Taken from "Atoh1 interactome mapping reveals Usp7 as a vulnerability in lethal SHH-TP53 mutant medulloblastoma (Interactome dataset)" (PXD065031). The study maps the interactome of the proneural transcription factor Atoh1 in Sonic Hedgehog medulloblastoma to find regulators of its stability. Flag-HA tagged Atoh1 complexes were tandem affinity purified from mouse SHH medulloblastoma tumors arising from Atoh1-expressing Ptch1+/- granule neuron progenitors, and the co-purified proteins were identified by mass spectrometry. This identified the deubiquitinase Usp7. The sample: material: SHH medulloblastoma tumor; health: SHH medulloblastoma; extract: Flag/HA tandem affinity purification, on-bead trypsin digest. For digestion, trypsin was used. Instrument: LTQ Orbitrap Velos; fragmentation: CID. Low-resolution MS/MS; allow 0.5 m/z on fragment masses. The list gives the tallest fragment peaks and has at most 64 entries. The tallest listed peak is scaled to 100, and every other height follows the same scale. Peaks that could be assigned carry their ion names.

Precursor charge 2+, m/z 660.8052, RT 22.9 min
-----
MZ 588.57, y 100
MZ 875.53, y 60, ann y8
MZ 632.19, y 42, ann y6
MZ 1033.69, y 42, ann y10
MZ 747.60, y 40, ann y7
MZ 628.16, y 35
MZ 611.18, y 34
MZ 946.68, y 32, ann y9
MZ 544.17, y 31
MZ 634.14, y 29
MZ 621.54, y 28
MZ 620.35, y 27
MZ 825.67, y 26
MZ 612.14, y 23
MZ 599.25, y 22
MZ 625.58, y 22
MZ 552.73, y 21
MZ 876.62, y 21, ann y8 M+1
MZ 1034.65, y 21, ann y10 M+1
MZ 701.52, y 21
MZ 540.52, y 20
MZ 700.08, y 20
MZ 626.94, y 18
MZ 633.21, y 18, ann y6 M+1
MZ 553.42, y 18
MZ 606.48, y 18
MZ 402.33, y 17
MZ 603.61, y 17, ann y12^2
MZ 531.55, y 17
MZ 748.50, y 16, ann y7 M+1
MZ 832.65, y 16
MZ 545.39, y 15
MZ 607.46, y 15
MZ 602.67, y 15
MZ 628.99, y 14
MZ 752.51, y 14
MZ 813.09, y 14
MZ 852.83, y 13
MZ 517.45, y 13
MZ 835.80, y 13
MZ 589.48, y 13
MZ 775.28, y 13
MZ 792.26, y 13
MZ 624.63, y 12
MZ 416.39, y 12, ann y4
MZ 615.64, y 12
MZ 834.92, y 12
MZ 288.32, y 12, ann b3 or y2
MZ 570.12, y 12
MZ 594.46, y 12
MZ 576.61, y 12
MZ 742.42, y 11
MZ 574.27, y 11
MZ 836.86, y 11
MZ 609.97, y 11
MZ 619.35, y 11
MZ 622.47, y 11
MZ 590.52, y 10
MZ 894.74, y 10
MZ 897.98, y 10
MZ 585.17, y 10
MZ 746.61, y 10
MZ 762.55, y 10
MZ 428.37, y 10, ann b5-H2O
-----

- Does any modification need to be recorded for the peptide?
  No reportable modification.

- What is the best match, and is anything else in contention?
  1) DTASAQDSEGALR (prob. 99%)

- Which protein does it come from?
  Histone-lysine N-methyltransferase 2D (Kmt2d, Q6PDK2), residues 4705 to 4717.